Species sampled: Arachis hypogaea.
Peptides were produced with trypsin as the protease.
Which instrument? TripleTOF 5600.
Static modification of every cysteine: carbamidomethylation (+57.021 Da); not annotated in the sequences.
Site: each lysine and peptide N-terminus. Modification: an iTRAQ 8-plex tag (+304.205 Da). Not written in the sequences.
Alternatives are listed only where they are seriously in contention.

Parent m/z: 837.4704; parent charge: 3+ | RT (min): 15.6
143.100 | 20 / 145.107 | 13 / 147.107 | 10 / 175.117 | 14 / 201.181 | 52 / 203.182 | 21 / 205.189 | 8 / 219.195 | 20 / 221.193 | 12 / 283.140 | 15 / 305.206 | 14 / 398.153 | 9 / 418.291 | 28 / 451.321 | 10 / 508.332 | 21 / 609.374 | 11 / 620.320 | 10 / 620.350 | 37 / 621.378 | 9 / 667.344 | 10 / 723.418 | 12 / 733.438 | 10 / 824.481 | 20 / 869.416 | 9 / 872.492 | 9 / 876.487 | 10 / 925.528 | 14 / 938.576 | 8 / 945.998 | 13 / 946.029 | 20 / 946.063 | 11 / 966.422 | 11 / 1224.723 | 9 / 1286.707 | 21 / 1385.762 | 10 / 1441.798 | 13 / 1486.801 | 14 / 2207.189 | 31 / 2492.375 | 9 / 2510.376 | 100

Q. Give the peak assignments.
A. 620.350 -> b3; 418.291 -> b1; 1286.707 -> b9; 508.332 -> y2; 824.481 -> y5; 946.029 -> y15²⁺; 283.140 -> int PGQ; 925.528 -> y6; 1486.801 -> b11; 723.418 -> y4; 1385.762 -> b10; 451.321 -> y1; 733.438 -> b4; 1224.723 -> y9

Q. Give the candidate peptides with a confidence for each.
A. ISDIRPGQDVTVTTNTGK, probability 99%

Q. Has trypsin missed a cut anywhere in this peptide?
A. None.

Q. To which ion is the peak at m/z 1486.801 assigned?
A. The signal at m/z 1486.801 corresponds to b11, namely the first 11 residues (ISDIRPGQDVT), charge 1+.

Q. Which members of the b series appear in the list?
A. b1, b3, b4, b9, b10 and b11.